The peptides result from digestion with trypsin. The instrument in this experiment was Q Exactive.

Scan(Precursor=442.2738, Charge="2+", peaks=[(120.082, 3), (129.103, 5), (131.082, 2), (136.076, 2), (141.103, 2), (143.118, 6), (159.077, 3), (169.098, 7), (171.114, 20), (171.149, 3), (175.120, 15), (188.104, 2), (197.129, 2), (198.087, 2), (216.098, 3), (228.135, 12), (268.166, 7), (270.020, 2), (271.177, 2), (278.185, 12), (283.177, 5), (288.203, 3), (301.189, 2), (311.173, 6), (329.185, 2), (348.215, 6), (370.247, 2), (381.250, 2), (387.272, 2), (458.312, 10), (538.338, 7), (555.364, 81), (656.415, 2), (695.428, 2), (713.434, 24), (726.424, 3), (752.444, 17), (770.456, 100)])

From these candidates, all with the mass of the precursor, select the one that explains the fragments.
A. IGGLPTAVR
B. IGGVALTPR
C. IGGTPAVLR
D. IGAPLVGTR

The answer is C. b and y ions with a match: 6 for A, 6 for B, 12 for C and 4 for D.

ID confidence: 99%
Assignments: 770.456 (y(8)), 555.364 (y(5)), 713.434 (y(7)), 171.114 (b(2)), 752.444 (y(8)-H2O), 175.120 (y(1)), 228.135 (b(3)), 278.185 (y(5)(2+)), 458.312 (y(4)), 169.098 (int. PA), 538.338 (y(5)-NH3), 268.166 (int. PAV), 143.118 (a(2)), 348.215 (y(7)-H2O(2+)), 311.173 (b(4)-H2O), 159.077 (int. GT), 216.098 (int. GGT), 288.203 (y(2)), 695.428 (y(7)-H2O), 329.185 (b(4)), 131.082 (int. GT-CO), 370.247 (y(3)-NH3), 381.250 (int. PAVL), 271.177 (y(2)-NH3), 387.272 (y(3)), 301.189 (a(4)), 656.415 (y(6)), 141.103 (int. PA-CO), 198.087 (int. GGT-H2O)